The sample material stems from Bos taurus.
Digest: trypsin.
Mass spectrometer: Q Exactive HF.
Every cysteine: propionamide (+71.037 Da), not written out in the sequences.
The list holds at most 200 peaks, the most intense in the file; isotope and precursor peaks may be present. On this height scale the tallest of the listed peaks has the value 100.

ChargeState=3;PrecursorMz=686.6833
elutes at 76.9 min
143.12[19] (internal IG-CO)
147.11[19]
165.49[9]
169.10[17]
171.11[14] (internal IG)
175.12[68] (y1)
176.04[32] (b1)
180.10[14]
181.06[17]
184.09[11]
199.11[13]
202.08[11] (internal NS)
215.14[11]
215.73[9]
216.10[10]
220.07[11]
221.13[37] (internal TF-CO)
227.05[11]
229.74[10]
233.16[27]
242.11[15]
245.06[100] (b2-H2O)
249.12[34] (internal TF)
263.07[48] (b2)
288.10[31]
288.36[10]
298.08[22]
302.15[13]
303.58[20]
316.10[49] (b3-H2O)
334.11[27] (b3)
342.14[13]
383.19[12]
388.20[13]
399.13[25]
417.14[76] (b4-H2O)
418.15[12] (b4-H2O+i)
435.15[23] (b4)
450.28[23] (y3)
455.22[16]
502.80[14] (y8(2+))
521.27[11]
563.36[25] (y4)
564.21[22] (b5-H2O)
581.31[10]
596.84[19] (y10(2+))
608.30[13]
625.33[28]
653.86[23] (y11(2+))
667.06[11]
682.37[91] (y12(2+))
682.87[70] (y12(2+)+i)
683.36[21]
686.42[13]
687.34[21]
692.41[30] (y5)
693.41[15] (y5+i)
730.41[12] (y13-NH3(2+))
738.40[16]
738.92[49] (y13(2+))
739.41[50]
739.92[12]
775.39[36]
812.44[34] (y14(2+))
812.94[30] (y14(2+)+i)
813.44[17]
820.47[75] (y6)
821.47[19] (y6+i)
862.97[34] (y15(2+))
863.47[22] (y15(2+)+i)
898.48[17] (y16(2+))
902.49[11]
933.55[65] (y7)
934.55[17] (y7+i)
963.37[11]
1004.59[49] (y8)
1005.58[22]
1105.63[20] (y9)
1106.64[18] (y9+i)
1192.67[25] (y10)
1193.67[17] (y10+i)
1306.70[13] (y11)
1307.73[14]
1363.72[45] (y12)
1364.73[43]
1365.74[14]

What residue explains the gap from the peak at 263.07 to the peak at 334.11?
Gap 71.04: alanine (A), residue mass 71.04.

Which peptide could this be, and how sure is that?
[+27.9949]-M[+15.9949]SATFIGNSTAIQELFKR
Confidence in the match: good, 90%

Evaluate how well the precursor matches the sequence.
+1.4 ppm, based on a calculated m/z of 686.6823.